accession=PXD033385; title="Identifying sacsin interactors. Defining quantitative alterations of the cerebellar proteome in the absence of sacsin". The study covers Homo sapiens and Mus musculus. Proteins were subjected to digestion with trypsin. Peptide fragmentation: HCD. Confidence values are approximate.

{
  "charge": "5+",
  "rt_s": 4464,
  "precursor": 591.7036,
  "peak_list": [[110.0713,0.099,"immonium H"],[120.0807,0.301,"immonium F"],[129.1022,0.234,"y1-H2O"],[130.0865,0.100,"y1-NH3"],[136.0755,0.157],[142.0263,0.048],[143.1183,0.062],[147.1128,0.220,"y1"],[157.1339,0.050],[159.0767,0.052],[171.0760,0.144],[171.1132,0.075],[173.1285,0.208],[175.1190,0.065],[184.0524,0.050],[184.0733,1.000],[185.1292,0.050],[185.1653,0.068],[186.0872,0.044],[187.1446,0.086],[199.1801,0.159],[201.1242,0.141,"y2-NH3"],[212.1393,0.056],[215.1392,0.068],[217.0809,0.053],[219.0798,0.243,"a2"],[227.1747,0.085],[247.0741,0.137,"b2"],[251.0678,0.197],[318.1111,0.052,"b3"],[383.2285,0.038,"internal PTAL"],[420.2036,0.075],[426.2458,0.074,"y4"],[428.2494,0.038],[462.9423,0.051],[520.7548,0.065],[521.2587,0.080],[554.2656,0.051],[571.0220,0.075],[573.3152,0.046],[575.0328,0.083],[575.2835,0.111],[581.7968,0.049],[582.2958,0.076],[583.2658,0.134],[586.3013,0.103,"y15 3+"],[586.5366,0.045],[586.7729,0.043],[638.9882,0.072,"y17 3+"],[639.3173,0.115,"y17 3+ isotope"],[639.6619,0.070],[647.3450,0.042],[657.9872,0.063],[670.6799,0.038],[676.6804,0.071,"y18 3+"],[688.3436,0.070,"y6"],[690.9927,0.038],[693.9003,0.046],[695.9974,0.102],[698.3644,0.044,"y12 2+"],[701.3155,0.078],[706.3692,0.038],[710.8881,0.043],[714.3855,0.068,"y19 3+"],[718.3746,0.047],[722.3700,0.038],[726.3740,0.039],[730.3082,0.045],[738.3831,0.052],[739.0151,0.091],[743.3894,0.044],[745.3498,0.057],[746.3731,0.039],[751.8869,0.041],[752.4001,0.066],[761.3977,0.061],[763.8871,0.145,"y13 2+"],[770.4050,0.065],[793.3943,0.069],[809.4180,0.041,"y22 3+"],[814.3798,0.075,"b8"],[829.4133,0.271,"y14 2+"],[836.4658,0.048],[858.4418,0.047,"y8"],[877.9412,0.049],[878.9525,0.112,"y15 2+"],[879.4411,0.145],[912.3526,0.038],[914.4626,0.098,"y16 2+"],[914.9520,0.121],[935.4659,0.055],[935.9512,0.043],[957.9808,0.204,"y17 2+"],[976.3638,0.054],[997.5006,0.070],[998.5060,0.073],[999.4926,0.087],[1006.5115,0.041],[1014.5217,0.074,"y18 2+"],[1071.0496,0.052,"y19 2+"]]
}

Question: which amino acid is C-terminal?
K = lysine.

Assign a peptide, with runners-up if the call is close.
DMANPTALLLSAVMMLRHMGLFDHAAK 99%

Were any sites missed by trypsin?
1, after R17.